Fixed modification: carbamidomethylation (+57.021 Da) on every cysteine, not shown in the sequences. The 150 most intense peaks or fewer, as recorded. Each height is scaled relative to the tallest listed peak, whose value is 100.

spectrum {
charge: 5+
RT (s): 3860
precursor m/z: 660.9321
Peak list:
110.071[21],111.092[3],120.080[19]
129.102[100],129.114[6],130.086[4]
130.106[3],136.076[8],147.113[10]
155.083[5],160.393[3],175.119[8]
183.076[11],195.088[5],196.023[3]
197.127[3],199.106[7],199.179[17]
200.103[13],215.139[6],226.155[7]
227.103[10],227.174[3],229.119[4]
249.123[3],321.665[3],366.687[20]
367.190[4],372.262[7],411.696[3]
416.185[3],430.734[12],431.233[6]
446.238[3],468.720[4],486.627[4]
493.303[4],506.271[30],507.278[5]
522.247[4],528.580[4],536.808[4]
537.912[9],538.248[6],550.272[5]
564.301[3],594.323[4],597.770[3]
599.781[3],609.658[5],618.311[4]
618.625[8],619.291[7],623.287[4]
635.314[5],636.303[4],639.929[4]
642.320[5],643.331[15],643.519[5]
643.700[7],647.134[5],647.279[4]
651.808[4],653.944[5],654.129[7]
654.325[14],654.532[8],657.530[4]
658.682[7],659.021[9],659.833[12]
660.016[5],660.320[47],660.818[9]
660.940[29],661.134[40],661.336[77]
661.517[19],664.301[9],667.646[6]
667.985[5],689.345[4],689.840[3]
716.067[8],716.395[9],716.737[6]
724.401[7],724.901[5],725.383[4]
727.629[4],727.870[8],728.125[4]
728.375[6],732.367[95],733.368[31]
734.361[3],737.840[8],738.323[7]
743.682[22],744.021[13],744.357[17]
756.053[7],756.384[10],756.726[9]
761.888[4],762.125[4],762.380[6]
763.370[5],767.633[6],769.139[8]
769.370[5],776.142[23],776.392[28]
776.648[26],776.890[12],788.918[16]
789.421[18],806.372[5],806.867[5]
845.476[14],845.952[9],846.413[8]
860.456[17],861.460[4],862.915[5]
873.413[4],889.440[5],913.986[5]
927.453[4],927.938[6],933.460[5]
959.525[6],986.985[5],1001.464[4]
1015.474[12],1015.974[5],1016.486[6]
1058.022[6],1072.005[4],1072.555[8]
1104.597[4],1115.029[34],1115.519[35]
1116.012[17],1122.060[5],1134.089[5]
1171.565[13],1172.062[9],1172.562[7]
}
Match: AQGHGAKGDNVYEFHLEFLDLVKPEPAYR (very strong)
Modified residues: none
Chemical formula: C151H222N40O44
Calculated monoisotopic mass: 3299.6364 Da
Precursor error: -3.7 ppm
Explained intensity: 43%
Neutral mass: 3299.624 Da
Labelled peaks: y1+ = 175.119, y4+ = 506.271, y5+ = 635.314, y6+ = 732.367, y6++ = 366.687, y7+ = 860.456, y7++ = 430.734, y8+ = 959.525, y9++ = 536.808, y10++ = 594.323, y12++ = 724.401, y13++ = 788.918, y14++ = 845.476, y15++ = 913.986, y15+++ = 609.658, y16+++ = 658.682, y18+++ = 756.053, b2+ = 200.103, b6+ = 522.247, b9++ = 411.696, b10++ = 468.720, b12++ = 599.781, b13++ = 664.301, b14++ = 737.840, b15++ = 806.372, b15+++ = 537.912, b16++ = 862.915, b17+++ = 618.625, b18+++ = 667.646, b20++ = 1115.029, b20+++ = 743.682, b21++ = 1171.565, b24+++ = 889.440, b2-NH3+ = 183.076, b8-H2O+ = 689.345, p-NH3^5 = 657.530, GH internal = 195.088, PE-CO internal = 199.106, KP internal = 226.155, PE internal = 227.103, LD internal = 229.119, Imm-H = 110.071, Imm-F = 120.080, Imm-R = 129.114, Imm-Y = 136.076, y6++ isotope = 367.190, y7++ isotope = 431.233, y4+ isotope = 507.278, b15+++ isotope = 538.248, y16+++ isotope = 659.021, b18+++ isotope = 667.985, y12++ isotope = 724.901, y6+ isotope = 733.368, b20+++ isotope = 744.021, b20+++ 2nd isotope = 744.357, y18+++ isotope = 756.384, y13++ isotope = 789.421, b15++ isotope = 806.867, y7+ isotope = 861.460, b21++ isotope = 1172.062, b21++ 2nd isotope = 1172.562

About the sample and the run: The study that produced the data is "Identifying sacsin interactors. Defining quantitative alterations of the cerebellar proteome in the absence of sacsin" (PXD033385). Species in the dataset: Homo sapiens and Mus musculus. Sample conditions: strain: C57BL/6; material: cerebellum; genotype: wild type; extract: whole tissue lysate (8 M urea); method: Orbitrap Exploris 480. Protease used: trypsin. Fragmentation method: HCD.